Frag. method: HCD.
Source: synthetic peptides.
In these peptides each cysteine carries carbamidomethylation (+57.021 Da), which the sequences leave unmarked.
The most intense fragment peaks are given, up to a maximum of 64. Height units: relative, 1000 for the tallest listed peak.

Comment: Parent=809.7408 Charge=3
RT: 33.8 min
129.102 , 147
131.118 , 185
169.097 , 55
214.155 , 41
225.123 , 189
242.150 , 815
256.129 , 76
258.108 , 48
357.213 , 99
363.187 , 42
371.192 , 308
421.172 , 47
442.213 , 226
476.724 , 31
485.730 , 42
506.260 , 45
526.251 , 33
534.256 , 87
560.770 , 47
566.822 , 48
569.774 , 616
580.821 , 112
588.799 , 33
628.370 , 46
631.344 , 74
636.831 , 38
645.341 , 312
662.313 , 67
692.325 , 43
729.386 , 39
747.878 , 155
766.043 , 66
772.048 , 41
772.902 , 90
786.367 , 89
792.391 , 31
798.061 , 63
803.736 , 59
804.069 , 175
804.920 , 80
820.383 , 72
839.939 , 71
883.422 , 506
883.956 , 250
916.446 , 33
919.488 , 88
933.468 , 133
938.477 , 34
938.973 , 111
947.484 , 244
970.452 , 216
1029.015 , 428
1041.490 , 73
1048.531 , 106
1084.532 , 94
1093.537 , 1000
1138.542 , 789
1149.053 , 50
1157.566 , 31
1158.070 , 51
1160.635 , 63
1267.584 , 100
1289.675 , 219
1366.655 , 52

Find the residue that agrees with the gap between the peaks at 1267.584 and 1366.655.
The peaks are 99.071 apart, matching valine (V) with residue mass 99.068.

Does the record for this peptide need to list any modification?
The answer is no.

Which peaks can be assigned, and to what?
- y(3), 363.187
- y(4), 526.251
- y(6), 786.367
- y(7), 883.422
- y(7) 2+, 442.213
- y(8), 970.452
- y(8) 2+, 485.730
- y(9), 1041.490
- y(10), 1138.542
- y(10) 2+, 569.774
- y(11), 1267.584
- y(12), 1366.655
- y(13) 2+, 747.878
- y(15) 2+, 839.939
- y(17) 2+, 947.484
- y(18) 2+, 1029.015
- y(19) 2+, 1093.537
- y(20) 2+, 1157.566
- y(20) 3+, 772.048
- b(2), 242.150
- b(3), 371.192
- b(4), 534.256
- b(5), 662.313
- b(7), 820.383
- b(8), 933.468
- b(10), 1160.635
- b(10) 2+, 580.821
- b(11), 1289.675
- b(11) 2+, 645.341
- b(13) 2+, 729.386
- b(14) 2+, 772.902
- y(1)-H2O, 129.102
- y(8)-H2O 2+, 476.724
- y(10)-H2O 2+, 560.770
- y(17)-H2O 2+, 938.477
- y(17)-NH3 2+, 938.973
- y(19)-H2O 2+, 1084.532
- y(20)-NH3 2+, 1149.053
- b(2)-NH3, 225.123
- b(8)-NH3, 916.446
- b(11)-NH3 2+, 636.831
- a(2), 214.155
- a(4), 506.260
- a(7), 792.391
- parent-H2O 3+, 803.736
- parent-NH3 3+, 804.069
- int(PA), 169.097
- int(PAS), 256.129
- int(QE), 258.108
- int(KVE), 357.213
- int(QEY), 421.172
- y(20) 2+ isotope, 1158.070

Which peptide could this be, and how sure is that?
LQEYQSAIKVEPASPPYYSEK (0.99)